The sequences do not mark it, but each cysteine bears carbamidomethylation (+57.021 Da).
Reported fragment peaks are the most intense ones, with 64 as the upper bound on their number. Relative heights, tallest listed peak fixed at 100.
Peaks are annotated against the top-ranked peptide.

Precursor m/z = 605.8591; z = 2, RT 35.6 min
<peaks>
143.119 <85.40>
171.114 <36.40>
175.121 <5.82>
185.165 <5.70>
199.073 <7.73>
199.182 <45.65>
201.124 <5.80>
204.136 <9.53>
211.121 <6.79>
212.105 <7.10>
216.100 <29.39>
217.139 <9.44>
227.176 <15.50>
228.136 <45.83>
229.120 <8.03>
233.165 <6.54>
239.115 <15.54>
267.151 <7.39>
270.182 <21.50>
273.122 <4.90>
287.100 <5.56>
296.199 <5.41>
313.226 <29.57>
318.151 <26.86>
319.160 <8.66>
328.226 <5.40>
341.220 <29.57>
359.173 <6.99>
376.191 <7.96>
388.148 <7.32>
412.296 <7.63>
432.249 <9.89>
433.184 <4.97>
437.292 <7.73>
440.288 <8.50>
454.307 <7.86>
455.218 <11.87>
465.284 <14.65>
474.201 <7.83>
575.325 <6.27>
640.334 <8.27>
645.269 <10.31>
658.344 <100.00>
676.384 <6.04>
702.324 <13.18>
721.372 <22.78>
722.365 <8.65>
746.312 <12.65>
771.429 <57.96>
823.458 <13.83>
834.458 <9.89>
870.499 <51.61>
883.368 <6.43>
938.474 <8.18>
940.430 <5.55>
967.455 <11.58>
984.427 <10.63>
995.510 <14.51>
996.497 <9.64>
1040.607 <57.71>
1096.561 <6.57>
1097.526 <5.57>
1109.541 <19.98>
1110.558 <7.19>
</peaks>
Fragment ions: 143.119 a(2), 171.114 b(2), 201.124 int. LN[Deamidated]-CO, 204.136 y(2), 228.136 b(3), 229.120 int. LN[Deamidated], 270.182 int. VGL, 313.226 a(4), 319.160 y(3), 341.220 b(4), 412.296 a(5), 432.249 y(4), 440.288 b(5), 455.218 int. PELN[Deamidated], 640.334 y(6)-H2O, 658.344 y(6), 771.429 y(7), 870.499 y(8), 1040.607 y(10)
Call: AVGLVLPELN[Deamidated]GK
Estimated confidence: 0.98
Alternative assignments: none
Modifications: deamidation on N10 | Chemical formula: C55H95N13O17 | Precursor mass error: +5.6 ppm | Share of listed intensity explained: 55% | Bonds covered: 8 of 11 | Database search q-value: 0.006 | Precursor neutral mass: 1209.704 Da | Order not shown by the fragments: A1-V2, P7-E8, G11-K12

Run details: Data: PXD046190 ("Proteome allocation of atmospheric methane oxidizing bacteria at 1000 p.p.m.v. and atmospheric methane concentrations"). Species in the dataset: Methylocystis rosea SV97 and Methylocapsa palsarum. The digestion used trypsin. Mass spectrometer Orbitrap Exploris 480, fragmentation HCD.